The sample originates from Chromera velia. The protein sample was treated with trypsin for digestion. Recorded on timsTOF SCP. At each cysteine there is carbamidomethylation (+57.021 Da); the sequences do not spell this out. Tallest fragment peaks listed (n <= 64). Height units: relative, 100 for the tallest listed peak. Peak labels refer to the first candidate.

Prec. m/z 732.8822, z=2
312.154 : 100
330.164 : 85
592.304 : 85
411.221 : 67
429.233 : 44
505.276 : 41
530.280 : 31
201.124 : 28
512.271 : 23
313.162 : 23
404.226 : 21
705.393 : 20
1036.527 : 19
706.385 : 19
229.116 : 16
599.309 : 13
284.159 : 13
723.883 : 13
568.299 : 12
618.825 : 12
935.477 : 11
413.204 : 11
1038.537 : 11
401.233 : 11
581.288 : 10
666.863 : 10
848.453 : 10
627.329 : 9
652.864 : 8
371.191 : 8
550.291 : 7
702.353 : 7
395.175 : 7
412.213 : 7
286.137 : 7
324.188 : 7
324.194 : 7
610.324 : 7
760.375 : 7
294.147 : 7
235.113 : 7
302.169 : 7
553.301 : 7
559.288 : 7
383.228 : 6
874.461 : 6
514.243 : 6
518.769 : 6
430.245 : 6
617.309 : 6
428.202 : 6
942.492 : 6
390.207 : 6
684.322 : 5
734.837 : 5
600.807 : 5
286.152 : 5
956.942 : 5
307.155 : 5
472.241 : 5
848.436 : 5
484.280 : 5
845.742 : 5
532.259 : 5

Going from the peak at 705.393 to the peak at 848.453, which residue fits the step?
Gap: 143.060 | Match: glutamate (E) with methylation | Residue mass: 143.058

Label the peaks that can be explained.
201.12 a2; 229.12 b2; 286.15 y2-NH3; 302.17 a3; 312.15 b3-H2O; 330.16 b3; 404.23 y3; 411.22 b4-H2O; 429.23 b4; 505.28 y4; 512.27 b5-H2O; 518.77 y9 2+; 530.28 b5; 559.29 y10-H2O 2+; 568.30 y10 2+; 592.30 y5; 599.31 b6-H2O; 617.31 b6; 618.83 y11 2+; 666.86 y12-NH3 2+; 705.39 y6; 723.88 p-H2O 2+; 760.38 b7; 848.45 y7; 935.48 y8; 942.49 b9-H2O; 1036.53 y9

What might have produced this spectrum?
DITVTSE[+14.0157]LSTTQR, probability 0.90

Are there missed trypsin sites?
Zero.

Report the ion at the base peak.
m/z 312.154: b3-H2O, the first 3 residues (DIT), charge 1+ after loss of water.

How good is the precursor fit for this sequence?
The theoretical value, m/z 732.8807, yields a relative error of +2.1 ppm.